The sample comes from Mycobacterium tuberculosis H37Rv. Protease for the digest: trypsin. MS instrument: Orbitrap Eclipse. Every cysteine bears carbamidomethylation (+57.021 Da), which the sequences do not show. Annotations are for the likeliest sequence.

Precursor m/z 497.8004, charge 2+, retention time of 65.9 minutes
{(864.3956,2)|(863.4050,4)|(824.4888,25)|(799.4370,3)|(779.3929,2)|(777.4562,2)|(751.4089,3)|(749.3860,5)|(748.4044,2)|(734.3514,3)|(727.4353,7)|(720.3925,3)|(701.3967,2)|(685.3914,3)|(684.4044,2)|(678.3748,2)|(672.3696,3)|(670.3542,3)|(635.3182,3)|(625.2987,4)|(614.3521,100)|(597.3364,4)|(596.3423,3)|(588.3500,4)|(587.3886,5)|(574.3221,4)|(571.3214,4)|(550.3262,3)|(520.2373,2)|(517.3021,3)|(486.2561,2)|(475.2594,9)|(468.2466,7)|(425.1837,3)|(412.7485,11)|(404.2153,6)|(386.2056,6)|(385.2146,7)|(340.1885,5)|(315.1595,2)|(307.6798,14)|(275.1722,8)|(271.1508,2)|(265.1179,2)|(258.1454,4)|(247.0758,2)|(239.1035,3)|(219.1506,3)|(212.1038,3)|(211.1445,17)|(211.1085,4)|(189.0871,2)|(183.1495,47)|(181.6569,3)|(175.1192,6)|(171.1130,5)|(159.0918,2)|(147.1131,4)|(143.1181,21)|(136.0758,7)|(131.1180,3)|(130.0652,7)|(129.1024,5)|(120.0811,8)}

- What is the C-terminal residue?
  Residue: lysine (K).

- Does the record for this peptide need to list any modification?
  Modifications to report: none.

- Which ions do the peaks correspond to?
  y(1)	147.1131
y(2)	275.1722
y(3)	404.2153
y(4)	517.3021
y(5)	614.3521
y(5)^2	307.6798
y(6)	727.4353
y(7)	824.4888
y(7)^2	412.7485
b(2)	171.1130
y(1)-18	129.1024
y(2)-17	258.1454
y(3)-18	386.2056
y(5)-18	596.3423
a(2)	143.1181
PL-28 internal	183.1495
PL internal	211.1445
PLE internal	340.1885
PLEQ internal	468.2466
PLPLE internal	550.3262

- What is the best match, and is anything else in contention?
  AVPLPLEQK (0.99)

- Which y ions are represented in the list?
  y1, y2, y3, y4, y5, y6 and y7.

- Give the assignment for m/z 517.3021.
  The peak at m/z 517.3021 is the ion y(4), which here means the last 4 residues (LEQK), charge 1+.